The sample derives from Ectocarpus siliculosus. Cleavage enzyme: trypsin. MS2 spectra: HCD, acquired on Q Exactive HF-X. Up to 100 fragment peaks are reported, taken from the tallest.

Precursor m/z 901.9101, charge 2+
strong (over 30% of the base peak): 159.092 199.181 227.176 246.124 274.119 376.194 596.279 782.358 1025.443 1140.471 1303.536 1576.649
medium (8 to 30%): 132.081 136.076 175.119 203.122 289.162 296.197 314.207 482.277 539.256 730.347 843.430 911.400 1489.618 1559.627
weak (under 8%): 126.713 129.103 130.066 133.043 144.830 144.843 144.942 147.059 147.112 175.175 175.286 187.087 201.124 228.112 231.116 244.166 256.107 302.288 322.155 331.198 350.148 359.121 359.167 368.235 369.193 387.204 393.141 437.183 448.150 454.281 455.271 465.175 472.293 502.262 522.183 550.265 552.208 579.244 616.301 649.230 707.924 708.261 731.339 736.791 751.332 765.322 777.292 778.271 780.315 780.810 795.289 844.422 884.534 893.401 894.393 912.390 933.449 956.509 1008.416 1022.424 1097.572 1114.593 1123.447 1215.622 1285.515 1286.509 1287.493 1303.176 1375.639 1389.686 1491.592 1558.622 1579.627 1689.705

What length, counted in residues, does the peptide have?
14 residues long.

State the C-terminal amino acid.
That is arginine (R).

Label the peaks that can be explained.
136.076 immonium Y | 159.092 immonium W | 175.119 y1 | 199.181 a2 | 201.124 internal-IS | 227.176 b2 | 246.124 internal-SW-CO | 256.107 internal-SW-H2O | 274.119 internal-SW | 289.162 y2 | 296.197 b3-H2O | 314.207 b3 | 322.155 internal-WY-CO | 350.148 internal-WY | 359.121 internal-DNE | 359.167 y3-NH3 | 369.193 internal-ISW-H2O | 376.194 y3 | 387.204 internal-ISW | 393.141 internal-YDN | 437.183 internal-SWY | 465.175 internal-WYD | 482.277 b4-H2O | 522.183 internal-YDNE | 539.256 y4 | 550.265 internal-ISWY | 552.208 internal-SWYD | 596.279 y5 | 736.791 y11-NH3²⁺ | 780.315 y12-NH3²⁺ | 780.810 y12-NH3²⁺ isotope | 782.358 y6 | 893.401 p-NH3²⁺ | 911.400 y7 | 1008.416 y8-NH3 | 1025.443 y8 | 1123.447 y9-NH3 | 1140.471 y9 | 1285.515 y10-H2O | 1286.509 y10-NH3 | 1303.536 y10 | 1489.618 y11 | 1558.622 y12-H2O | 1559.627 y12-NH3 | 1576.649 y12

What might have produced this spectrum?
IISWYDNEWGYSNR (0.99)

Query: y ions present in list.
y1, y2, y3, y4, y5, y6, y7, y8, y9, y10, y11 and y12.